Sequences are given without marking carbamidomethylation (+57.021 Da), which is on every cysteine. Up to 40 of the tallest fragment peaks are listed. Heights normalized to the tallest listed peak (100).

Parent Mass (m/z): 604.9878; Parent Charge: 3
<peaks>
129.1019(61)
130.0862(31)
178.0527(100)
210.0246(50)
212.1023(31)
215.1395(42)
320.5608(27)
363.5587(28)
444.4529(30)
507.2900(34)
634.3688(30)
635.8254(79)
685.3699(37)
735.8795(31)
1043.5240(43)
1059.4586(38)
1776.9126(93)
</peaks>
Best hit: QTLTVNINTYKENFK
Match probability: 90%
Could also be: nothing close
Modified residues: none; Error: -0.1 ppm; Bonds covered: 4 of 14; Protein match: Zinc protease (SAMN05444388_1068, A0A1M5PRW3); Residues: 586-600; Organism: Flavobacterium johnsoniae
Assignments:
635.8254 → y10++
129.1019 → y1-H2O+
1043.5240 → y8+
685.3699 → y11++
212.1023 → b2-H2O+
735.8795 → y12++
130.0862 → y1-NH3+

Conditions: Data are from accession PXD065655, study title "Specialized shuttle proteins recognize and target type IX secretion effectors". Taxonomy: Flavobacterium johnsoniae. Conditions of this sample: strain: CJ1827 (streptomycin-resistant derivative of ATCC 17061); material: cell lysate; medium: Casitone Yeast Extract (CYE); extract: anti-GFP co-immunoprecipitation after DSSO cross-linking. Protein digestion was performed with trypsin. Instrument for these spectra: Q Exactive Plus. Where isotope peaks gave a fragment's charge, it was converted to its singly charged m/z.